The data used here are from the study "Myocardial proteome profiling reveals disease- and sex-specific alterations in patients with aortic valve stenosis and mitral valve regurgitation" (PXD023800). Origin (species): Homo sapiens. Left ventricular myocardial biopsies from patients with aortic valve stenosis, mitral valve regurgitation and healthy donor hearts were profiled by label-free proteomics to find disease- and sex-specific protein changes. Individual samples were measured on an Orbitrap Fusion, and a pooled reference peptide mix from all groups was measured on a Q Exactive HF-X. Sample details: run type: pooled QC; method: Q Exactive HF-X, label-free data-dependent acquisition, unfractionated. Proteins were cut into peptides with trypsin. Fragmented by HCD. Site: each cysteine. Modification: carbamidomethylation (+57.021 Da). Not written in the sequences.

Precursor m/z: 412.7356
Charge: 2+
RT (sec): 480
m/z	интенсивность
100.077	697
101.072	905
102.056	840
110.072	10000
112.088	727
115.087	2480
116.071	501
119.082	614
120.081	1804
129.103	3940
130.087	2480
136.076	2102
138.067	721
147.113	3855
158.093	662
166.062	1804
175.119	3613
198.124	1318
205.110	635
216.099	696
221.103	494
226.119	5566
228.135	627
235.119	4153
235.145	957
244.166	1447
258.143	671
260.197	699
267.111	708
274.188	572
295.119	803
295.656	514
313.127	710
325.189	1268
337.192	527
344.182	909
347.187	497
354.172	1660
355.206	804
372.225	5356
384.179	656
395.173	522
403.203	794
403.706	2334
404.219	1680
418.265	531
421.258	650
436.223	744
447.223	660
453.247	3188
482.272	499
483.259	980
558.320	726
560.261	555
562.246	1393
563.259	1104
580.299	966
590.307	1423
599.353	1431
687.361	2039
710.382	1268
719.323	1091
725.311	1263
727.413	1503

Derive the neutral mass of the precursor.
From (m/z − 1.00728) × 2 we get 823.457 Da.

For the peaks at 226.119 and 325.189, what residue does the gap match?
The residue mass of valine (V) is 99.068, which matches the gap of 99.070.

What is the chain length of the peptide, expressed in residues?
7 amino acid residues.

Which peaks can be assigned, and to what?
147.113,y1
372.225,y3
599.353,y5
727.413,y6
226.119,b2
325.189,b3
453.247,b4
129.103,y1-H2O
130.087,y1-NH3
258.143,y2-NH3
482.272,y4-H2O
483.259,y4-NH3
710.382,y6-NH3
436.223,b4-NH3
198.124,a2
404.219,p-NH3^2
101.072,imm(Q)

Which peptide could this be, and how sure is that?
PQVQPQK, probability 98%

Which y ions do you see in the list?
y1, y3, y5 and y6.

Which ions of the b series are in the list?
b2, b3 and b4.

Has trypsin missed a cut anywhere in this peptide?
Zero.

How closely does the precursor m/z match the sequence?
Since the calculated m/z is 412.7349, the error works out to +1.8 ppm.